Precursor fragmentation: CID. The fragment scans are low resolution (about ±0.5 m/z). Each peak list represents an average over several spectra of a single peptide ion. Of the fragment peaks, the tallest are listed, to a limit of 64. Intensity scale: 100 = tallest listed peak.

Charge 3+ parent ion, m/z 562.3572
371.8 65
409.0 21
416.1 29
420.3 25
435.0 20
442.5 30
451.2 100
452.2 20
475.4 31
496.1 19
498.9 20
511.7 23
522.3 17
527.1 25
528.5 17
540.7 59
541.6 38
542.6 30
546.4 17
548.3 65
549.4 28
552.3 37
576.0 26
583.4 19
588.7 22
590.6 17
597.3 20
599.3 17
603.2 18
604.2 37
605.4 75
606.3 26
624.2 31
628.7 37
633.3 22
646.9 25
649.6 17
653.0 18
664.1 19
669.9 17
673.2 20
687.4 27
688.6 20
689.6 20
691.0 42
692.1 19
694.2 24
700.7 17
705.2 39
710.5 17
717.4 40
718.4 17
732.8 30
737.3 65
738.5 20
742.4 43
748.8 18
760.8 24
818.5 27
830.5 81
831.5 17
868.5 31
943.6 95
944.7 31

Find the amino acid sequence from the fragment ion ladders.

A precursor at m/z 562.3572 with charge 3+ means a neutral mass of 1684.050 Da.

The y-ion series, read from the C-terminus, with a start of 19.018 (water plus a proton):
y1 451.2: +432.2 = K(+304.21)
y2 548.3: +97.1 = P
y3 605.4: +57.1 = G
y4 742.4: +137.0 = H
Difference between MH+ and the last y ion: 942.7 = a gap, left open

Here is the b series, read from the N-terminus and starting from a proton (1.007):
b1 420.3: +419.3 = D with the terminal +304.21
b3 604.2: +183.9 = a mass that would fit A + L/I, or P + S
b4 717.4: +113.2 = L/I
b5 830.5: +113.1 = L/I
b6 943.6: +113.1 = L/I

The steps fix (+304.21)-D[gap 183.9]LLLHGPK(+304.21), where a mass stands for residues that they leave open. L is written for L/I.

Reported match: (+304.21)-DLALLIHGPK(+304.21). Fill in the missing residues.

The gap of 183.9 is LA, calculated 184.121.
The peptide's calculated mass is 1684.050 Da.

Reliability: 99%
Fragment assignments: y1 at 451.2 | b6 at 943.6 | b5 at 830.5 | y3 at 605.4 | y2 at 548.3 | b7^2 at 540.7 | y4 at 742.4 | b4 at 717.4 | b3 at 604.2 | b6 13C at 944.7 | y2 13C at 549.4 | y3 13C at 606.3 | b1 at 420.3 | y9^2 at 633.3 | y1 13C at 452.2 | b5 13C at 831.5 | b4 13C at 718.4